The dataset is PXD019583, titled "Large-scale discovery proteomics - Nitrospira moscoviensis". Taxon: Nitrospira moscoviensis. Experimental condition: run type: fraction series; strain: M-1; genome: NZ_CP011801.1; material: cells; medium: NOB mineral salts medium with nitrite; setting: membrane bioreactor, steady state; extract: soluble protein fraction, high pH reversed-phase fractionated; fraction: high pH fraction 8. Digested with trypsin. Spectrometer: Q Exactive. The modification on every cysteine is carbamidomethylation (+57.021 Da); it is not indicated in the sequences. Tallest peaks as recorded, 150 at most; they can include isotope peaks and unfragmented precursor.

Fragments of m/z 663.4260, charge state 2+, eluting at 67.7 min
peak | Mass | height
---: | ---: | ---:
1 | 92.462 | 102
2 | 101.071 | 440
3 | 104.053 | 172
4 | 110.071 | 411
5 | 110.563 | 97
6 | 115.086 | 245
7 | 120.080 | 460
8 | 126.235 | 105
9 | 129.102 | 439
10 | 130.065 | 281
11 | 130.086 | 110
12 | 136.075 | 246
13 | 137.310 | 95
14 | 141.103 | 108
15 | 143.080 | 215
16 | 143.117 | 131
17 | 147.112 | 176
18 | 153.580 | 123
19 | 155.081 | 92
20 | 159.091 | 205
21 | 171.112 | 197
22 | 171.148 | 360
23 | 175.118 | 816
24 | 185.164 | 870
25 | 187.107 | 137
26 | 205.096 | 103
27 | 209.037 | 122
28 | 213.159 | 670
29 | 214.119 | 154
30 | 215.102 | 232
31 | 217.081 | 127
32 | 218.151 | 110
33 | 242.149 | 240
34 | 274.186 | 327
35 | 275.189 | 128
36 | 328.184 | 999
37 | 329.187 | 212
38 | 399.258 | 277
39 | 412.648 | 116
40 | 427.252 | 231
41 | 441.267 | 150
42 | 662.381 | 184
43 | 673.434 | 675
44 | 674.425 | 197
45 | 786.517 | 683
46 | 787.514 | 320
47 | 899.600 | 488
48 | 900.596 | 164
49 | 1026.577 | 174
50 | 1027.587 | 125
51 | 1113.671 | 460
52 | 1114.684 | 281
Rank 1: LVDVLLGTVIKR, probability 99%
Modified residues: none
Bonds covered: 6 of 11
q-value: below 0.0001
Source protein: Pyrophosphate--fructose 6-phosphate 1-phosphotransferase (pfp, A0A0K2GGX4)
Organism: Nitrospira moscoviensis
Neutral mass: 1324.837 Da
Assigned peaks:
mz,ion
143.117,internal-LG-CO
171.112,internal-LG
175.118,y1
185.164,a2
187.107,internal-VD-CO
213.159,b2
215.102,internal-VD
328.184,b3
329.187,b3 M+1
399.258,a4
427.252,b4
441.267,internal-DVLL
673.434,y6
786.517,y7
787.514,y7 M+1
899.600,y8
900.596,y8 M+1